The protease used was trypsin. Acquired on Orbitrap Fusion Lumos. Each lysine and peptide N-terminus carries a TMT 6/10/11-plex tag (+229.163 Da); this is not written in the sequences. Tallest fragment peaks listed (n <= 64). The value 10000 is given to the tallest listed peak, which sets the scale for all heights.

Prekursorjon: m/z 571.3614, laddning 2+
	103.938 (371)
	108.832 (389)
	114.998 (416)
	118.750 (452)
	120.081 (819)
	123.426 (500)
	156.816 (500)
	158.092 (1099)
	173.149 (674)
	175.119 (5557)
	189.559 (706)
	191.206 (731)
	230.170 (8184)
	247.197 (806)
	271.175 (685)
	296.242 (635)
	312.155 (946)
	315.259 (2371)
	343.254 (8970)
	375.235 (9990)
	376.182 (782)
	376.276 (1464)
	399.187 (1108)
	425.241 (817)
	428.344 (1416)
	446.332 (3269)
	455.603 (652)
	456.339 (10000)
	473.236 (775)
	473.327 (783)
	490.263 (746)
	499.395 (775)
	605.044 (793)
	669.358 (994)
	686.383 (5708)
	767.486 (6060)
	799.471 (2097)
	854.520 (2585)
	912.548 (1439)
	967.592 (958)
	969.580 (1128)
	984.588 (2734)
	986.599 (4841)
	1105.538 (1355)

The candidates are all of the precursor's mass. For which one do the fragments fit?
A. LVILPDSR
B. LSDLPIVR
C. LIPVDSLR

C, i.e. LIPVDSLR.

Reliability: 99%
Matched peaks: b2 456.34 | y3 375.24 | b1 343.25 | tag ion 230.17 | b5 767.49 | y6 686.38 | y1 175.12 | b6 854.52 | a1 315.26 | y7 799.47 | a2 428.34 | internal-PVDS 399.19 | y1-17 158.09 | y6-17 669.36 | internal-PVD 312.16 | internal-IPVD 425.24 | y4-17 473.24 | y4 490.26 | y2-17 271.18